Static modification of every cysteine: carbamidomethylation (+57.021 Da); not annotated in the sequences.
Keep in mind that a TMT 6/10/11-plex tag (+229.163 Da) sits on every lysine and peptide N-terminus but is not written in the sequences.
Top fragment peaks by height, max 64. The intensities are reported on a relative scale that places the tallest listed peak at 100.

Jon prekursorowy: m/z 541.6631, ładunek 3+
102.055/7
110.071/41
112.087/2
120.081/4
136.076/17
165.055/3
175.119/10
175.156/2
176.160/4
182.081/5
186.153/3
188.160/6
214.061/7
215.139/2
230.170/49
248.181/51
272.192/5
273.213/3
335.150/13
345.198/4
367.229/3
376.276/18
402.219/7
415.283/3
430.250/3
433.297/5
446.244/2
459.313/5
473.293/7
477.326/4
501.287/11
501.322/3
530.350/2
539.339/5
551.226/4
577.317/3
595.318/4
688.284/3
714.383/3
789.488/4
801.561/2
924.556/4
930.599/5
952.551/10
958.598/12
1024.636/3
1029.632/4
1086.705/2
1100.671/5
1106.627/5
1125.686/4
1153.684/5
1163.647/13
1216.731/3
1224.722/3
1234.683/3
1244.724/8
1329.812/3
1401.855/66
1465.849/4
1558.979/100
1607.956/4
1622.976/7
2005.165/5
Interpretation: LKEEAAM[Oxidation]K, probable, 90%
Modifications: oxidation on M7
Molecular formula: C63[13C]12H130N13[15N]3O20S
Monoisotopic mass: 1621.9682 Da
Error: -0.4 ppm
Cleavages seen: 5 of 7
From protein: Protein FAM162A (FAM162A, Q96A26)
Position in protein: 143-150
Observed mass: 1621.967 Da
Peak annotations: 102.055 Imm-E, 230.170 whole tag, 376.276 y(1)+, 415.283 b(3)++, 459.313 y(2)-CH4SO+, 530.350 y(3)-CH4SO+, 577.317 y(3)-NH3+, 801.561 a(3)+, 930.599 a(4)+, 958.598 b(4)+, 1029.632 b(5)+, 1100.671 b(6)+, 1216.731 y(7)-CH4SO+, 1622.976 prec+

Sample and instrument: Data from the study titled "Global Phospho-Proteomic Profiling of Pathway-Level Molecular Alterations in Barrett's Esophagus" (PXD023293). The biological material was derived from Homo sapiens. Protease: trypsin. Measurements were performed with Q Exactive HF-X as the instrument. Note that fragments of known charge are reported as if singly charged.